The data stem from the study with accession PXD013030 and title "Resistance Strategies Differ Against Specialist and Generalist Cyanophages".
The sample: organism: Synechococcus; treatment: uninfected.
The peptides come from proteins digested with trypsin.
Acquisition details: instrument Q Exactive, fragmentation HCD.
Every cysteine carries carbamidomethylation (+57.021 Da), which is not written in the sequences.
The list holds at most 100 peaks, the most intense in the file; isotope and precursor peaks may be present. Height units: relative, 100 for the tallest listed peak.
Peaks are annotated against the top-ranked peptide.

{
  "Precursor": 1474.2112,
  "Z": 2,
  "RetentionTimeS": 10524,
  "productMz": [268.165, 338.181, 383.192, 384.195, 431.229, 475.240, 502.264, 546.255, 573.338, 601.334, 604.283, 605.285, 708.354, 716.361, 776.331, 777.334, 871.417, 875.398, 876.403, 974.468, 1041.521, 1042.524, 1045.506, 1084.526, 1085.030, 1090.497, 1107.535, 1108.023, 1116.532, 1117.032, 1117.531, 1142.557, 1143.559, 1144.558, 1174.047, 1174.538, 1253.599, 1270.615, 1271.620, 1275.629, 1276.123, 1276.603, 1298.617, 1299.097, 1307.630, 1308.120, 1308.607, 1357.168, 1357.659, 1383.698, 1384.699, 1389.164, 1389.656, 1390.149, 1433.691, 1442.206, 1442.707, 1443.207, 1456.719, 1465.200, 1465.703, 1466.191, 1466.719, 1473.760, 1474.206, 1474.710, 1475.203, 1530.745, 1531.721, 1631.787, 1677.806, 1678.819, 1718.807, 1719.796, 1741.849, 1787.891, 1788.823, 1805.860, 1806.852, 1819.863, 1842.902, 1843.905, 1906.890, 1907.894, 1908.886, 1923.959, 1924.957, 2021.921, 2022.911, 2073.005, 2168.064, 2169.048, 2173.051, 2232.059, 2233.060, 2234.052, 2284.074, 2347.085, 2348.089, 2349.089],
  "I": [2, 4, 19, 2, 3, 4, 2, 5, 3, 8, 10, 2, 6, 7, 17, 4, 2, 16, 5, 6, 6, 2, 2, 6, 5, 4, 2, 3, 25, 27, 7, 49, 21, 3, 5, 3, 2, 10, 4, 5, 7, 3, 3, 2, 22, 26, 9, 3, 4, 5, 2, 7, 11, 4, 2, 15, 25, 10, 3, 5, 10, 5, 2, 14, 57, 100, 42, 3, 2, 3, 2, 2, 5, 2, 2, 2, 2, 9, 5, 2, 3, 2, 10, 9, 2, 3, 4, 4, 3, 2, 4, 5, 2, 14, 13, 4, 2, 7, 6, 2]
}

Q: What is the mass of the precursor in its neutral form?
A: That works out to 2946.408 Da: (m/z − 1.00728) × 2.

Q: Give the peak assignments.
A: 268.17: internal PAV, 338.18: y2, 383.19: internal PAVD, 384.20: internal PAVD isotope, 431.23: b4, 475.24: y3, 502.26: b5, 573.34: a6, 601.33: b6, 604.28: y4, 605.29: y4 isotope, 716.36: b7, 776.33: y6, 777.33: y6 isotope, 875.40: y7, 876.40: y7 isotope, 974.47: y8, 1041.52: b10, 1042.52: b10 isotope, 1045.51: y9, 1084.53: y20-CH4SO 2+, 1085.03: y20-CH4SO 2+ isotope, 1107.54: y20-H2O 2+, 1108.02: y20-NH3 2+, 1116.53: y20 2+, 1117.03: y20 2+ isotope, 1117.53: y20 2+ 2nd isotope, 1142.56: y10, 1143.56: y10 isotope, 1144.56: y10 2nd isotope, 1174.05: y21 2+, 1253.60: y11-NH3, 1270.62: y11, 1271.62: y11 isotope, 1275.63: y24-CH4SO 2+, 1276.12: y24-CH4SO 2+ isotope, 1298.62: b13-H2O, 1307.63: y24 2+, 1308.12: y24 2+ isotope, 1383.70: y12, 1384.70: y12 isotope, 1389.16: y25 2+, 1389.66: y25 2+ isotope, 1390.15: y25 2+ 2nd isotope, 1442.21: parent-CH4SO 2+, 1442.71: parent-CH4SO 2+ isotope, 1443.21: parent-CH4SO 2+ 2nd isotope, 1465.20: parent-H2O 2+, 1465.70: parent-H2O 2+ isotope, 1474.21: parent 2+, 1474.71: parent 2+ isotope, 1475.20: parent 2+ 2nd isotope, 1530.75: y13, 1631.79: y14, 1677.81: b16, 1678.82: b16 isotope, 1718.81: y15, 1719.80: y15 isotope, 1788.82: b17-NH3, 1805.86: b17, 1806.85: b17 isotope, 1819.86: y16, 1842.90: y17-CH4SO, 1843.91: y17-CH4SO isotope, 1906.89: y17, 1907.89: y17 isotope, 1908.89: y17 2nd isotope, 2021.92: y18, 2022.91: y18 isotope, 2073.01: b20, 2168.06: y20-CH4SO, 2232.06: y20, 2233.06: y20 isotope, 2234.05: y20 2nd isotope, 2347.09: y21, 2348.09: y21 isotope, 2349.09: y21 2nd isotope

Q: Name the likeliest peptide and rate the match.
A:
  GIYPAVDPLDSTSTM(ox)LQPAVVGDEHYR (secure, 99%)

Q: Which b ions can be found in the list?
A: b4, b5, b6, b7, b10, b16, b17 and b20.

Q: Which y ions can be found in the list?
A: y2, y3, y4, y6, y7, y8, y9, y10, y11, y12, y13, y14, y15, y16, y17, y18, y20, y21, y24 and y25.

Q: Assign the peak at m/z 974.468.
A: That peak, m/z 974.468, is y8: the last 8 residues (VVGDEHYR), charge 1+.